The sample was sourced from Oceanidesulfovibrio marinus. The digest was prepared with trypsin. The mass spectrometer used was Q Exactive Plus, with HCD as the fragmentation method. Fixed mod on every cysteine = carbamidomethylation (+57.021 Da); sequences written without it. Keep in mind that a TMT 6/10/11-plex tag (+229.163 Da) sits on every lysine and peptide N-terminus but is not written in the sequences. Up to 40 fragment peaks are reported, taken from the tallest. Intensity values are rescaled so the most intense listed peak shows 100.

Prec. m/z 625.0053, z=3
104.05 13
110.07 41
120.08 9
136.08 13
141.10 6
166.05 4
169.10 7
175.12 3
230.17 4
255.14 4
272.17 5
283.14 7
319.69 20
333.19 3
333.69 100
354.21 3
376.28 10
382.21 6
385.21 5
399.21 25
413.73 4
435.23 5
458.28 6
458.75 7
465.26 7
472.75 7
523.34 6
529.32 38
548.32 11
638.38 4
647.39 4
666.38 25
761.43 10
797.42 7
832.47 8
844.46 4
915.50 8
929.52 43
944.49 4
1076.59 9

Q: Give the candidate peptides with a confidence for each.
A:
  EVAHMFPANVIYPR: 0.99

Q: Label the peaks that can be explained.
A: M immonium (104.05), H immonium (110.07), F immonium (120.08), Y immonium (136.08), internal PA-CO (141.10), internal PA (169.10), y1 (175.12), whole tag (230.17), y2-NH3 (255.14), y2 (272.17), internal PAN (283.14), b4++ (333.69), internal PANV (382.21), b5++ (399.21), y3 (435.23), b2 (458.28), y8++ (465.26), b6++ (472.75), b3 (529.32), y4 (548.32), a4 (638.38), y5 (647.39), b4 (666.38), y6 (761.43), b5 (797.42), y7 (832.47), y8 (929.52), b6 (944.49), y9 (1076.59)

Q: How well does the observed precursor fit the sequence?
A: m/z calculated: 625.0046. Resulting error: +1.1 ppm.